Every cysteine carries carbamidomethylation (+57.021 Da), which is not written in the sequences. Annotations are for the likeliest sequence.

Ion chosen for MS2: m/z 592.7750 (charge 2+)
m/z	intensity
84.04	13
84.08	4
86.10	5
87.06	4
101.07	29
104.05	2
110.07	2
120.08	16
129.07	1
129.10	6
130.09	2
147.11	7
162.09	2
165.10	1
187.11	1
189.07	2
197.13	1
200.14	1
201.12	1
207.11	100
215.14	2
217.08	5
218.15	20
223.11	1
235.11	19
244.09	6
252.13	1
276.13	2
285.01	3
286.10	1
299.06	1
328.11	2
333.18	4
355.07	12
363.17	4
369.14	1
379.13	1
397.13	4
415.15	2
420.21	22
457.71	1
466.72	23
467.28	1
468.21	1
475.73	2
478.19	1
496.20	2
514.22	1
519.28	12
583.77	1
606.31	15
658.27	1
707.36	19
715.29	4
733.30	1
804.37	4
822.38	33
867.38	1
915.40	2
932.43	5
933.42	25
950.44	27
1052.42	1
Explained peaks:
immonium Q-NH3 84.04
immonium K-NH3 84.08
immonium Q 101.07
immonium F 120.08
y1-H2O 129.10
y1-NH3 130.09
y1 147.11
int SV 187.11
y2-H2O 200.14
y2-NH3 201.12
a2 207.11
int DT 217.08
y2 218.15
b2 235.11
int QD 244.09
int FQ 276.13
y3 333.18
b3 363.17
y4 420.21
y9-H2O^2+ 466.72
y9^2+ 475.73
b4 478.19
y5 519.28
precursor-H2O^2+ 583.77
y6 606.31
y7 707.36
y8-H2O 804.37
y8 822.38
y9-H2O 932.43
y9-NH3 933.42
y9 950.44
Sequence: SFQDTSVSDAK
Probability: 99%
Next best: nothing close
Modifications: none
Theoretical neutral mass: 1183.5357 Da
Error: -0.2 ppm
Explained intensity: 86%
Cleavages seen: 9 of 10
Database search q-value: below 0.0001
Source protein: Plastin-2 (NEZAVI_LOCUS3839, A0A9P0EFZ8)
Measured neutral mass: 1183.535 Da
Order not shown by the fragments: S1-F2

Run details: The sample derives from Nezara viridula. Recorded for this sample: material: salivary glands; sex and stage: mature female; extract: soluble protein extract, trypsin digest. Protease: trypsin. Instrument | Q Exactive Plus.